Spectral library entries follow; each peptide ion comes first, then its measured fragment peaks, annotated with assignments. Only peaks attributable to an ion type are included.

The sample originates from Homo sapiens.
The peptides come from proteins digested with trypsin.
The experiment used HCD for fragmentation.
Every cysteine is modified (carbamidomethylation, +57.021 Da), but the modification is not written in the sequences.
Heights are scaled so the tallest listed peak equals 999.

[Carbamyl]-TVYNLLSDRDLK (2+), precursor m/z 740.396
129.10:722 [y1-H2O]  130.09:202 [y1-NH3]  136.08:624 [imm Y]  145.06:179 [b1]  147.11:549 [y1]  173.13:288 [internal LS-CO]
201.12:258 [internal LS]  226.12:999 [b2-H2O]  244.13:433 [b2]  260.20:879 [y2]  407.20:236 [b3]  521.23:330 [b4]
531.33:111 [y4]  618.83:614 [y10++]  634.32:304 [b5]  668.37:254 [y11++]  731.38:212 [parent-H2O++]  731.89:443 [parent-NH3++]
733.38:597 [y6]  846.47:853 [y7]  959.55:306 [y8]  1073.59:577 [y9]  1220.59:523 [b10]  1236.65:435 [y10]
1333.66:191 [b11]
How sure: 99%